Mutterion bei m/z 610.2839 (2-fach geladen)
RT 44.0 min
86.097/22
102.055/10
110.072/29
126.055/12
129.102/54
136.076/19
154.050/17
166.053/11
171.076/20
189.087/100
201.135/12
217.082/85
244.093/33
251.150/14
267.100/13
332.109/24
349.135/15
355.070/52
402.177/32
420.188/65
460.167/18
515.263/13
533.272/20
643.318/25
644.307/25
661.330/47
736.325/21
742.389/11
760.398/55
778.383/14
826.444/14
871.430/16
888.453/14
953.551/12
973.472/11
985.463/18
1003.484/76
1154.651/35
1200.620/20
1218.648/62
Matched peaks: {"420.188": "y(3)", "533.272": "y(4)", "661.330": "y(5)", "760.398": "y(6)", "888.453": "y(7)", "1003.484": "y(8)", "217.082": "b(2)", "332.109": "b(3)", "460.167": "b(4)", "402.177": "y(3)-H2O", "515.263": "y(4)-H2O", "643.318": "y(5)-H2O", "644.307": "y(5)-NH3", "742.389": "y(6)-H2O", "871.430": "y(7)-NH3", "189.087": "a(2)", "244.093": "internal-DQ", "251.150": "internal-IH", "86.097": "immonium L/I", "102.055": "immonium E", "110.072": "immonium H", "136.076": "immonium Y"}
Plausible peptides:
  SEDQVQIHTY [99%]
PTMs: none; Calculated monoisotopic mass: 1218.5517 Da; Precursor mass error: +1.3 ppm; Bond coverage: 6 of 9; Source protein: Peptidyl-prolyl cis-trans isomerase FKBP9 (FKBP9, O95302); Protein's organism: Homo sapiens; Neutral mass: 1218.553 Da; Order not shown by the fragments: S1-E2, H8-Y10

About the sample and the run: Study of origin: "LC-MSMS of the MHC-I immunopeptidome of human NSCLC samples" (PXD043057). The specimen is from Homo sapiens. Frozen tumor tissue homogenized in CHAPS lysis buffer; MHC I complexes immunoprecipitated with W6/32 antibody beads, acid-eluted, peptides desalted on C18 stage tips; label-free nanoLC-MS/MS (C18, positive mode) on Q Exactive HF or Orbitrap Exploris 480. Recorded for this sample: material: lung tumor tissue; clinical group: non-small cell lung carcinoma; extract: MHC class I immunoprecipitation (W6/32), eluted peptides. Digestion enzyme: none used.